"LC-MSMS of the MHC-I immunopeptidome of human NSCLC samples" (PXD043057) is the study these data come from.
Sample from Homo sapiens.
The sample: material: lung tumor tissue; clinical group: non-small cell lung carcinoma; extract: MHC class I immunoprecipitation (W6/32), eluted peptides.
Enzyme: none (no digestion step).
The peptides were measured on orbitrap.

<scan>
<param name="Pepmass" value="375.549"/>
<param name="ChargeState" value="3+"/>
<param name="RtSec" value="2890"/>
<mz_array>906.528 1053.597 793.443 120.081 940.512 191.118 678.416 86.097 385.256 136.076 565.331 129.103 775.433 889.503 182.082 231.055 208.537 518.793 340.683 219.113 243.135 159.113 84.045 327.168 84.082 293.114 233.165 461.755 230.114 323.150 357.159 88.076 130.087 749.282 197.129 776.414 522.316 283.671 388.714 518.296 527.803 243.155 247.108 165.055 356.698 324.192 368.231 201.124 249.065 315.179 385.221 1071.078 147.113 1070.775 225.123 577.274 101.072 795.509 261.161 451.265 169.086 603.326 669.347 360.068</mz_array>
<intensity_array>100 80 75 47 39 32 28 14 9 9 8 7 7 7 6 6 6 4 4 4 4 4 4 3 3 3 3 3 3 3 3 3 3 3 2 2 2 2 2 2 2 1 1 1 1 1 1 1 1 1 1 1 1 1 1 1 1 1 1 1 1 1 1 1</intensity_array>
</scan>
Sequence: AFIDRHPRL
Assignment confidence: 0.99
Other candidates: none in contention
Formula: C51H81N17O12 | Explained intensity: 73% | Bond coverage: 6 of 8 | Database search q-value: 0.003 | Source protein: PAS domain-containing serine/threonine-protein kinase (PASK, Q96RG2) | Location: 1092-1100 | Measured neutral mass: 1123.625 Da | Residues whose order the peaks leave open: P7-L9
Matched peaks:
385.26	y3+
522.32	y4+
678.42	y5+
793.44	y6+
906.53	y7+
1053.60	y8+
219.11	b2+
603.33	b5+
368.23	y3-NH3+
775.43	y6-H2O+
776.41	y6-NH3+
388.71	y6-NH3++
889.50	y7-NH3+
518.30	y8-H2O++
518.79	y8-NH3++
191.12	a2+
233.17	int(FI-CO)
261.16	int(FI)
385.22	int(IDR)
86.10	L/I immonium
120.08	F immonium